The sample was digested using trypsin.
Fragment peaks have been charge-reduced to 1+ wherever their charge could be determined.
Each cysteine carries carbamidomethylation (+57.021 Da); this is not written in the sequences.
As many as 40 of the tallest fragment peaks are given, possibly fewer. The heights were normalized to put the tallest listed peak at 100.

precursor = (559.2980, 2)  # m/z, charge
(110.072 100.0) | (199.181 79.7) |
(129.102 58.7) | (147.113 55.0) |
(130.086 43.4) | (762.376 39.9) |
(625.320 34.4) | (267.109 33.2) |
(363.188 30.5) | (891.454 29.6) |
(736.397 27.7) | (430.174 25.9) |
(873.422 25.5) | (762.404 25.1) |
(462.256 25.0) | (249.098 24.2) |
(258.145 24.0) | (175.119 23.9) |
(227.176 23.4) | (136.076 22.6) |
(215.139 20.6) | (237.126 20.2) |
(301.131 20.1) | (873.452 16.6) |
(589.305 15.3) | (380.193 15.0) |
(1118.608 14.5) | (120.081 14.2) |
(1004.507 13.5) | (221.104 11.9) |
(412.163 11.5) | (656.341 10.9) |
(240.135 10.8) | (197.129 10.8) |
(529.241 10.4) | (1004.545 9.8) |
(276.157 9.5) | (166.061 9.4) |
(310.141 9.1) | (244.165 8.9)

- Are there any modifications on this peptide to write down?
  No, none to report.

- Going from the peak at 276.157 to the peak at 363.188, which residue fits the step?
  The interval measures 87.031 and matches serine (S), residue mass 87.032.

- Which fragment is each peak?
  110.07 Imm-H | 129.10 y1-H2O | 130.09 y1-NH3 | 136.08 Imm-Y | 147.11 y1 | 199.18 a2 | 227.18 b2 | 249.10 EH-H2O internal | 258.15 y2-H2O | 267.11 EH internal | 276.16 y2 | 301.13 HY internal | 363.19 y3 | 380.19 LEH internal | 412.16 EHY-H2O internal | 430.17 EHY internal | 462.26 y4 | 529.24 EHYV internal | 625.32 y5 | 656.34 b5 | 762.38 y6 | 1004.51 y8

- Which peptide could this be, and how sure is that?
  {"LLEHYVSEK": "confident"}

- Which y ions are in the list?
  y1, y2, y3, y4, y5, y6 and y8.

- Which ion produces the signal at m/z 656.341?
  m/z 656.341 is assigned as b5, that is, the first 5 residues (LLEHY), charge 1+.

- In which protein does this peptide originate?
  Protein zwilch (SFRICE_004329, A0A2H1WC84, Spodoptera frugiperda), residues 591 to 599 (shared; other genes: 2).